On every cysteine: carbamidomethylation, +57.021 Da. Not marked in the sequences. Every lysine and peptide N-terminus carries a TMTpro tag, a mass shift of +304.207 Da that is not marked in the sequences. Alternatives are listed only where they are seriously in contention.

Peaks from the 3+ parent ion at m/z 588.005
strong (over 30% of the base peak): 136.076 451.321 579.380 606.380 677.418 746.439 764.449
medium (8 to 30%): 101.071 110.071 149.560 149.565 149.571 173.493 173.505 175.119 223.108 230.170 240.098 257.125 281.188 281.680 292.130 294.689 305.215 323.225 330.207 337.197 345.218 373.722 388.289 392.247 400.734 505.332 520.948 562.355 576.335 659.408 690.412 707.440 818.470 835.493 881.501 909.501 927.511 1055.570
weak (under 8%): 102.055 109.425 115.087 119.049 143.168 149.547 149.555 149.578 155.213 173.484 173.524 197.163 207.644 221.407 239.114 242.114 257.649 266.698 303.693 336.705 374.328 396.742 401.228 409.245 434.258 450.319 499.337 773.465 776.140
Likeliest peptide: SITASYQQQK - confident
Molecular formula: C65[13C]14H130N16[15N]4O24 | Matched intensity: 59% | Backbone bonds with an ion: 9 of 9 | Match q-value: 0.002 | Protein: Elongator complex protein 1 (Elp1, Q7TT37) | Precursor neutral mass: 1760.993 Da | Termini: one end was not made by the enzyme
Peak annotations:
| m/z | ion |
|---|---|
| 101.071 | Q immonium |
| 136.076 | Y immonium |
| 257.125 | internal QQ |
| 281.680 | y2-NH3++ |
| 292.130 | internal YQ |
| 305.215 | tag ion |
| 392.247 | b1+ |
| 451.321 | y1+ |
| 505.332 | b2+ |
| 562.355 | y2-NH3+ |
| 579.380 | y2+ |
| 606.380 | b3+ |
| 659.408 | b4-H2O+ |
| 677.418 | b4+ |
| 690.412 | y3-NH3+ |
| 707.440 | y3+ |
| 746.439 | b5-H2O+ |
| 764.449 | b5+ |
| 818.470 | y4-NH3+ |
| 835.493 | y4+ |
| 881.501 | precursor++ |
| 909.501 | b6-H2O+ |
| 927.511 | b6+ |
| 1055.570 | b7+ |

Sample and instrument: The sample is from Mus musculus. The enzyme used for digestion was trypsin. Setup: Orbitrap Fusion, HCD.